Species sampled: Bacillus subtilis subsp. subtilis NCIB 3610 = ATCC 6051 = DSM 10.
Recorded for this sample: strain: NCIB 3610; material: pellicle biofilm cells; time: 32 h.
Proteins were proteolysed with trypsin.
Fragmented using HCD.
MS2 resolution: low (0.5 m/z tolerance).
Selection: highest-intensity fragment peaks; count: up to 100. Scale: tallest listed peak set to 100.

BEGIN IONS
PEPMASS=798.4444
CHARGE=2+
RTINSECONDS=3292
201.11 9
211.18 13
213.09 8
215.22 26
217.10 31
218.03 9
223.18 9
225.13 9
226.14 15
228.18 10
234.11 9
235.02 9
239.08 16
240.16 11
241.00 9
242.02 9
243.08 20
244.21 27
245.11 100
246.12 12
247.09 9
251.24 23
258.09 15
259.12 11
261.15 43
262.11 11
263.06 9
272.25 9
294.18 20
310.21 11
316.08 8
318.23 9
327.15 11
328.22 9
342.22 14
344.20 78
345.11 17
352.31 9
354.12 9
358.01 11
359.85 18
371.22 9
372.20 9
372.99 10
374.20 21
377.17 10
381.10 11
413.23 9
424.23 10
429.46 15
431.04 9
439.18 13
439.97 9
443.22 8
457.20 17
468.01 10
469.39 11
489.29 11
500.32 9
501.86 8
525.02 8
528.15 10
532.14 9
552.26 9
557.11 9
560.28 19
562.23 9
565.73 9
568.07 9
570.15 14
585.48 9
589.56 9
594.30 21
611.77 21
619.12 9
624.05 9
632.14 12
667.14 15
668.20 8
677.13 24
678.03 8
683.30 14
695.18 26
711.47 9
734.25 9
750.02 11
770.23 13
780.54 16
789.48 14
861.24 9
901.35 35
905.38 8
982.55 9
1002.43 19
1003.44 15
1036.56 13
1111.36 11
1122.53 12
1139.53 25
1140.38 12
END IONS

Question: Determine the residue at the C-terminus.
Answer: Lysine (K).

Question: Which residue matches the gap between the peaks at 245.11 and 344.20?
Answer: The observed gap, 99.09, agrees with the residue mass of valine (V), 99.07.

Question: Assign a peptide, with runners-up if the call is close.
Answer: PFVIHTPLMWLNK
Match confidence: secure, 99%
Runners-up: none

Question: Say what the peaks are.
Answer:
  217.10 a(2)
  243.08 y(2)-H2O
  245.11 b(2)
  261.15 y(2)
  316.08 a(3)
  344.20 b(3)
  374.20 y(3)
  439.18 b(4)-H2O
  457.20 b(4)
  560.28 y(4)
  594.30 b(5)
  789.48 precursor-H2O(2+)
  901.35 y(7)
  1002.43 y(8)
  1003.44 y(8) 13C
  1036.56 b(9)
  1122.53 y(9)-NH3
  1139.53 y(9)
  1140.38 y(9) 13C

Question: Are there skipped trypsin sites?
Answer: It has none.

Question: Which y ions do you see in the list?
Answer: y2, y3, y4, y7, y8 and y9.

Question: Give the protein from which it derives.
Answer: 7-cyano-7-deazaguanine synthase (queC, O31675), residues 151 to 163.

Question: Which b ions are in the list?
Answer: b2, b3, b4, b5 and b9.